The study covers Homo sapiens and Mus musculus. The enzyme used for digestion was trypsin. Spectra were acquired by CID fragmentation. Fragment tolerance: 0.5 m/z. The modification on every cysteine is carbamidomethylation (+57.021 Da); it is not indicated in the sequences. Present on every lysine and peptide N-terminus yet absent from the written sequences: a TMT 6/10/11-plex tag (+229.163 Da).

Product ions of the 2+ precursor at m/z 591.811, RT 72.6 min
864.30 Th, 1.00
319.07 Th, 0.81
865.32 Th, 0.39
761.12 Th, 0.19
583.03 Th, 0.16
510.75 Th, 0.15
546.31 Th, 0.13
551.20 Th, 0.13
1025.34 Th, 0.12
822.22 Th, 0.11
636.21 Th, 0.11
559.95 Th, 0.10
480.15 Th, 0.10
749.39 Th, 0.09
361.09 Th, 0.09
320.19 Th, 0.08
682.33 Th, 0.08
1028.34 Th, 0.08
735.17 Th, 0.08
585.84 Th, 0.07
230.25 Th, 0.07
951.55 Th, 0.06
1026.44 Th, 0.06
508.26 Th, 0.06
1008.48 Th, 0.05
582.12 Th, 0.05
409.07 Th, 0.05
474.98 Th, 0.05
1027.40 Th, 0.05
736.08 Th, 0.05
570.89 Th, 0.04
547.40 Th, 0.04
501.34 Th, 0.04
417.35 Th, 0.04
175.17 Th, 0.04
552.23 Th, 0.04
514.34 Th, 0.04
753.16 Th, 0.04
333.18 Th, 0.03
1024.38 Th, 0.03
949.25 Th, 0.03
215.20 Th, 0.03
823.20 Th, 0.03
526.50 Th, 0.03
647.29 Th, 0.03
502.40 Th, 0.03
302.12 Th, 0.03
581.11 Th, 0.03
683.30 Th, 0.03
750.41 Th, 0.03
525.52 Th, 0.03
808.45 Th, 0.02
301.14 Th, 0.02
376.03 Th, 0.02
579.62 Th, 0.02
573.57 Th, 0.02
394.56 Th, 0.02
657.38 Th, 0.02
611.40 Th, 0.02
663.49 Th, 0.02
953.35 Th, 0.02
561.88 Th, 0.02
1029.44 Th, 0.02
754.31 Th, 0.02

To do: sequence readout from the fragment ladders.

Precursor: m/z 591.811; charge: 2+; neutral mass: 1181.607 Da.

y ladder, read from the C-terminal end, beginning with water plus a proton (19.018):
y1 175.17: +156.15 = R
y3 319.07: +143.90 = a gap that fits G + S (order open)
y? 822.22: +503.15 = residues not identified by this step
Final y -> MH+: 360.39 = M with the terminal +229.16

b ladder from the N-terminus, baseline proton = 1.007:
b1 361.09: +360.08 = M with the terminal +229.16
b2 508.26: +147.17 = F
b3 636.21: +127.95 = Q
b4 749.39: +113.18 = L/I
b5 864.30: +114.91 = D
b6 951.55: +87.25 = S
b7 1008.48: +56.93 = G
Last b -> MH+ - H2O (whole peptide): 156.12 = R

Calculated mass 1181.607 Da; matched peptide MFQIDSGR. The mass differences alone cannot distinguish L from I.

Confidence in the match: 0.99
Identified fragments:
y1 175.17
y3-H2O 301.14
y3-NH3 302.12
y3 319.07
a1 333.18
b1 361.09
a2 480.15
b2 508.26
precursor-H2O^2+ 583.03
b3 636.21
y6-H2O 657.38
b4 749.39
b4 M+1 750.41
y7 822.22
y7 M+1 823.20
b5 864.30
b5 M+1 865.32
b6 951.55
b7 1008.48